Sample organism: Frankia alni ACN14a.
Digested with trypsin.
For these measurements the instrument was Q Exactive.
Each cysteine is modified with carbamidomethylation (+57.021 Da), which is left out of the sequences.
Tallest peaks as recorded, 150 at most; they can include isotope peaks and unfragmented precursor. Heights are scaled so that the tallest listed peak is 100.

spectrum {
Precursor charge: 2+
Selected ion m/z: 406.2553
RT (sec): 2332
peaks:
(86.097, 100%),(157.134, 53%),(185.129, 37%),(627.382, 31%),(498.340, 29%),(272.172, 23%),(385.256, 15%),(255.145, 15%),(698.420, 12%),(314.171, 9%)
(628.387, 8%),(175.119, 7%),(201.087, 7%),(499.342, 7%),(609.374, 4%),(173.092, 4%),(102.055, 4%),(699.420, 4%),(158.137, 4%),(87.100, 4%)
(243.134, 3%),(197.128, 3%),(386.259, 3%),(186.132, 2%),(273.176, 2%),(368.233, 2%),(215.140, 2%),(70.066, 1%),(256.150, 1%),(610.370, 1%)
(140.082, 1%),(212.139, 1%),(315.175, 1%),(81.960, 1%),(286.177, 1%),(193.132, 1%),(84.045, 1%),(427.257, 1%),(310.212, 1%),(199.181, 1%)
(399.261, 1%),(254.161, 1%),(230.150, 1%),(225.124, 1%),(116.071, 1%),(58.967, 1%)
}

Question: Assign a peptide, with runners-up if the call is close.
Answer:
1) LAELLPR (99%)

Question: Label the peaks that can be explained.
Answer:
mz,ion
86.097,immonium L/I
157.134,a2
185.129,b2
627.382,y5
498.340,y4
272.172,y2
385.256,y3
255.145,y2-NH3
698.420,y6
314.171,b3
628.387,y5 isotope
175.119,y1
201.087,int. AE
499.342,y4 isotope
609.374,y5-H2O
173.092,int. AE-CO
102.055,immonium E
699.420,y6 isotope
158.137,a2 isotope
87.100,immonium L/I isotope
243.134,int. EL
386.259,y3 isotope
186.132,b2 isotope
273.176,y2 isotope
368.233,y3-NH3
215.140,int. EL-CO
70.066,immonium P
256.150,y2-NH3 isotope
315.175,b3 isotope
286.177,a3
84.045,immonium E-H2O
427.257,b4
399.261,a4
254.161,y2-H2O
225.124,int. EL-H2O

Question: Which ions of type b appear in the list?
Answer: b2, b3 and b4.

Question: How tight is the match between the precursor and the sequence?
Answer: The m/z calculates to 406.2554, so the error is -0.4 ppm.

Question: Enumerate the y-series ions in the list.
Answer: y1, y2, y3, y4, y5 and y6.